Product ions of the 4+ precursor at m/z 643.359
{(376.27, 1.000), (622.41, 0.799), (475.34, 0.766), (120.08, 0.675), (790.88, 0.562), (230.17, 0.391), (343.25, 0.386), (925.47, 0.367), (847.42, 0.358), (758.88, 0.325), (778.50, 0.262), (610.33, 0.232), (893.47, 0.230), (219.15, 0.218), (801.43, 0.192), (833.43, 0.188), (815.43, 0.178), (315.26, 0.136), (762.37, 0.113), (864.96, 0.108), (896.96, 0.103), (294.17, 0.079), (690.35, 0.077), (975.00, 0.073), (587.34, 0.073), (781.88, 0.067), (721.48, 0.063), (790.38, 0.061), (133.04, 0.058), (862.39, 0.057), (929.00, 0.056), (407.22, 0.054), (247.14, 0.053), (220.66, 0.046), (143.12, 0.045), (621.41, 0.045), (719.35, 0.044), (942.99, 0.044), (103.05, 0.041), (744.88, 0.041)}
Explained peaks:
376.27,y1+ +K(tmt)
475.34,y2+ +V
622.41,y3+ +F
721.48,y4+ +V
778.50,y5+ +G
343.25,b1+ +(tmt)-L
587.34,b3+ +PM(ox)
862.39,b5+ +C(cam)D
610.33,b6++ +K(tmt)
690.35,b7++ +C(cam)
762.37,b9++ +GS
790.88,b10++ +G
847.42,b11++ +I
896.96,b12++ +V
925.47,b13++ +G
975.00,b14++ +V
315.26,a1+
219.15,internal VF-CO
247.14,internal VF
120.08,imm. F
133.04,imm. C(cam)
230.17,cleaved tag
Proposed sequence: (tmt)-LPM(ox)C(cam)DK(tmt)C(cam)GSGIVGVFVK(tmt), probability 0.99
Modified residues: a TMT 6/10/11-plex tag on the N-terminus, oxidation on M3, carbamidomethylation on C4, a TMT 6/10/11-plex tag on K6, carbamidomethylation on C7 and a TMT 6/10/11-plex tag on K17
Molecular formula: C105[13C]12H195N24[15N]3O30S3
Theoretical neutral mass: 2569.4039 Da
Cleavages seen: 13 of 16
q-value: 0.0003
Protein's organism: Gallus gallus
Residues whose order the peaks leave open: P2-M3, C4-D5, G8-S9

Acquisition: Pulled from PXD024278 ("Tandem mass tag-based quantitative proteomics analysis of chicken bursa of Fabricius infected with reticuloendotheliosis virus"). Source species: Gallus gallus. Experimental condition: strain: specific-pathogen-free chicken; material: bursa of Fabricius; fraction: 5. Digestion of the proteins employed trypsin. MS instrument: Q Exactive Plus | fragmentation: HCD.